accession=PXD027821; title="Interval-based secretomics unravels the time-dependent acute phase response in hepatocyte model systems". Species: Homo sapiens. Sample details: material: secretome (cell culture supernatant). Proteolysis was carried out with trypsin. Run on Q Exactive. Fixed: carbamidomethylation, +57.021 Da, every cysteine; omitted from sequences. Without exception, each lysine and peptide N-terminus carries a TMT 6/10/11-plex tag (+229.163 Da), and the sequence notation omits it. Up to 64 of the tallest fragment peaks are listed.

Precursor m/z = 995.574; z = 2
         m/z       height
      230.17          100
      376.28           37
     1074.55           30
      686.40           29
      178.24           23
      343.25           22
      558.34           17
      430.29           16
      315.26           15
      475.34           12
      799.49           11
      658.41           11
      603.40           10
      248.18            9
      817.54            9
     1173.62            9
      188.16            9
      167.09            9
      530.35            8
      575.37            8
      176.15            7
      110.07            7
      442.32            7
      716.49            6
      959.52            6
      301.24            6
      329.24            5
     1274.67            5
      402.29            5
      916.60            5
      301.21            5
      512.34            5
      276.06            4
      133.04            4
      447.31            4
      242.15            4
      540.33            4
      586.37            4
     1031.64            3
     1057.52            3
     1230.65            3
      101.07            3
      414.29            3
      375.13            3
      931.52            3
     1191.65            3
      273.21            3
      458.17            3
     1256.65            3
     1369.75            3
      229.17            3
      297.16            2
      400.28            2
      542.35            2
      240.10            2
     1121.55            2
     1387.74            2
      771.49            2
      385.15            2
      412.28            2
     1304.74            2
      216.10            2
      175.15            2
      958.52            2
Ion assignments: 376.28 is y1 | 475.34 is y2 | 603.40 is y3 | 716.49 is y4 | 817.54 is y5 | 916.60 is y6 | 1031.64 is y7 | 1191.65 is y8 | 1304.74 is y9 | 343.25 is b1 | 430.29 is b2 | 558.34 is b3 | 686.40 is b4 | 799.49 is b5 | 959.52 is b6 | 1074.55 is b7 | 1173.62 is b8 | 1274.67 is b9 | 1387.74 is b10 | 586.37 is y3-NH3 | 412.28 is b2-H2O | 540.33 is b3-H2O | 1057.52 is b7-NH3 | 1256.65 is b9-H2O | 1369.75 is b10-H2O | 315.26 is a1 | 402.29 is a2 | 530.35 is a3 | 658.41 is a4 | 771.49 is a5 | 931.52 is a6 | 216.10 is int. SQ | 242.15 is int. QL | 276.06 is int. CD | 375.13 is int. CDV | 230.17 is whole tag
Plausible peptides:
* LSQQLCDVTLQVK [99%]
Modified residues: only the fixed ones; Calculated mass: 1989.1334 Da; Intensity explained: 74%; Backbone bonds with an ion: 12 of 12; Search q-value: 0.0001; Protein: Kelch-like ECH-associated protein 1 (KEAP1, Q14145); Residues: 72-84; Residues the ladder does not order: none